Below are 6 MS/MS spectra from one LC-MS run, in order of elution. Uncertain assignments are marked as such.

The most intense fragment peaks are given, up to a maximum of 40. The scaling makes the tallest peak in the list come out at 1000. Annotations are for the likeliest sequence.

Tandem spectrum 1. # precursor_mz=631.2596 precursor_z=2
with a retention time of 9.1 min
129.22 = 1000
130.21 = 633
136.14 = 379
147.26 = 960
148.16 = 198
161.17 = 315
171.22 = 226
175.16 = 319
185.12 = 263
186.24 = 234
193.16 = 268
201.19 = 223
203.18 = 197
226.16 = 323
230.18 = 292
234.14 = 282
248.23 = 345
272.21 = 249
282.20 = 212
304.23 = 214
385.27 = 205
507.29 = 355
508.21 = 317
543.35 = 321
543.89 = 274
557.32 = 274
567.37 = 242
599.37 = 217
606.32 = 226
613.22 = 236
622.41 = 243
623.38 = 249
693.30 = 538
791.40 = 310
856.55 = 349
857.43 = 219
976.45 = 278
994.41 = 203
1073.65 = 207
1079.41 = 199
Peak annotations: nothing assigned
Proposed peptides: unassigned
Measured neutral mass: 1260.505 Da

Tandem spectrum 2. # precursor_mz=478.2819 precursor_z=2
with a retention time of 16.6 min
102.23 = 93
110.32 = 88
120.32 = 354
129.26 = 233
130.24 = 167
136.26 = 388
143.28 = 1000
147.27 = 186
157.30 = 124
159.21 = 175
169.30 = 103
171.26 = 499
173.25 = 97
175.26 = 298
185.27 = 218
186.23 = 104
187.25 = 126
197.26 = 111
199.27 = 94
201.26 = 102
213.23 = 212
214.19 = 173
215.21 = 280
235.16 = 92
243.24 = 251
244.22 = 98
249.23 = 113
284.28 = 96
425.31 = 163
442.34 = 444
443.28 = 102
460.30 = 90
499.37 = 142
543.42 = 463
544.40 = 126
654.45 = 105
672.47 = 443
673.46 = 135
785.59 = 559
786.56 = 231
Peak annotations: a2+ = 143.28, y1-H2O+ = 157.30, b2+ = 171.26, y1+ = 175.26, b3+ = 284.28, y4-NH3+ = 425.31, y4+ = 442.34, y4+ iso1 = 443.28, y5+ = 543.42, y5+ iso1 = 544.40, y6-H2O+ or a7+ = 654.45, y6+ = 672.47, y6+ iso1 = 673.46, y7+ = 785.59, y7+ iso1 = 786.56
Proposed peptides:
1. AVLETPAVR (0.90)
Elemental formula: C42H74N12O13
Mass error: -0.6 ppm
Bond coverage: 5 of 8
Measured neutral mass: 954.549 Da
Residues the ladder does not order: A1-V2, P6-V8

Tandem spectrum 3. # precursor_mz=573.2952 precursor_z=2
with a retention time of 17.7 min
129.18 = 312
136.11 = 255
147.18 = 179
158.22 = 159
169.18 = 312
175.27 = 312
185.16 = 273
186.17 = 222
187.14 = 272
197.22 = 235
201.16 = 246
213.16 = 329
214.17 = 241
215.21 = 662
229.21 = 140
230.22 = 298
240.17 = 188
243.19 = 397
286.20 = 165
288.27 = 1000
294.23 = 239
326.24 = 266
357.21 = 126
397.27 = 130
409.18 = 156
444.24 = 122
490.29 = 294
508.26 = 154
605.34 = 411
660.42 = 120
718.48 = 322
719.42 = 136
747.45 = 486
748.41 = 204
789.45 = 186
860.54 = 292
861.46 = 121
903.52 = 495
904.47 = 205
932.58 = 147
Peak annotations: y1-NH3+ = 158.22, y1+ = 175.27, a2+ = 215.21, b2+ = 243.19, y2+ = 288.27, b3+ = 357.21, y4+ = 490.29, y5+ = 605.34, y6+ = 718.48, y6+ iso1 = 719.42, y7+ = 789.45, y8+ = 903.52, y8+ iso1 = 904.47
Proposed peptides:
1. LENALDSDIR (0.95)
Elemental formula: C47H80N14O19
Mass error: +3.0 ppm
Bond coverage: 7 of 9
Measured neutral mass: 1144.576 Da
Residues the ladder does not order: L1-E2, S7-D8

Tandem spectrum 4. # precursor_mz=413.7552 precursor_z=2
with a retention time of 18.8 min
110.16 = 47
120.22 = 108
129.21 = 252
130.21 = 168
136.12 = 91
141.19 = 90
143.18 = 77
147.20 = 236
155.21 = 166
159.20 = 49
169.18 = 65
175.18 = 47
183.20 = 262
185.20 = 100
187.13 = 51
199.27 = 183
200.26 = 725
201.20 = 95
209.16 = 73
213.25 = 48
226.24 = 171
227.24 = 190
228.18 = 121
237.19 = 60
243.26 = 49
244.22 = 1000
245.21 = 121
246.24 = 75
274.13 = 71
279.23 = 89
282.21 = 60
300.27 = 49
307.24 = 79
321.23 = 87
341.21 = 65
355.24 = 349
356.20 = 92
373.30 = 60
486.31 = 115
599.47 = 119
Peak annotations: y1-H2O+ = 129.21, y1+ = 147.20, a2+ = 200.26, y2-H2O+ = 226.24, y2-NH3+ = 227.24, b2+ = 228.18, y2+ = 244.22, y5++ = 300.27, b3+ = 341.21, y3-H2O+ = 355.24, y3+ = 373.30, y4+ = 486.31, y5+ = 599.47
Proposed peptides:
1. NLLIEPK (0.80)
2. something else (0.20)
Measured neutral mass: 825.496 Da

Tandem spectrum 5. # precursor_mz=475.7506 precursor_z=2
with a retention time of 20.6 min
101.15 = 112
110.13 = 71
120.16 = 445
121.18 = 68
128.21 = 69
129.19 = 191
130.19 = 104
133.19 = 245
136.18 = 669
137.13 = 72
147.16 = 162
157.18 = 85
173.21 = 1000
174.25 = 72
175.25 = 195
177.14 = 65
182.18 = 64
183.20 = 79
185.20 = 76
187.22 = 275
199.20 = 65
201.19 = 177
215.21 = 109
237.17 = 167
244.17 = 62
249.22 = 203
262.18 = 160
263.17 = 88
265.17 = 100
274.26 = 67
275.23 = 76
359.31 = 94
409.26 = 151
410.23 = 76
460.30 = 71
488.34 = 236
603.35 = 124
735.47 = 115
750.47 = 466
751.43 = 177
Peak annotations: F immonium = 120.16, y1-H2O+ = 157.18, a2+ = 173.21, y1+ = 175.25, b2-H2O+ = 183.20, b2+ = 201.19, y3+ = 359.31, y4+ = 488.34, y5+ = 603.35, y6+ = 750.47, y6+ iso1 = 751.43
Proposed peptides:
1. TVFDEAIR (0.90)
Elemental formula: C42H67N11O14
Mass error: -0.3 ppm
Bond coverage: 5 of 7
Measured neutral mass: 949.487 Da
Residues the ladder does not order: T1-V2, A6-I7

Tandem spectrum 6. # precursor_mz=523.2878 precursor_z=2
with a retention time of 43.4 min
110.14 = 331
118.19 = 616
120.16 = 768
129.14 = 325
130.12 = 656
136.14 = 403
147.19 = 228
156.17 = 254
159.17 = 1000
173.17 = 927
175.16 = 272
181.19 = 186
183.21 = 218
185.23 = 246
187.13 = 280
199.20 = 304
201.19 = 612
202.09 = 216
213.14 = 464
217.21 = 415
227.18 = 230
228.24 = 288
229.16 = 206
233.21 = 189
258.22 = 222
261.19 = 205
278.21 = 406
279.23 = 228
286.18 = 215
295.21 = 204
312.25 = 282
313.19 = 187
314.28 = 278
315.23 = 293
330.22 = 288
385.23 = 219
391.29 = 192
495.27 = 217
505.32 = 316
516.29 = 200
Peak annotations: nothing assigned
Proposed peptides: no confident match
Measured neutral mass: 1044.561 Da

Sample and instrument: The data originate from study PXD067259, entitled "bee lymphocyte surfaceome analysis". This sample is of Apis mellifera origin. The study maps the cell surface proteome (surfaceome) of honey bee hemocytes to catalogue proteins that mediate immune cell interactions. Hemocytes were shaved with trypsin to release surface peptides, which were analysed by shotgun proteomics alongside transcriptomics. Protease used: trypsin. The instrument in this experiment was Orbitrap Exploris 240; ions were fragmented by HCD. Low-resolution MS/MS; allow 0.5 m/z on fragment masses.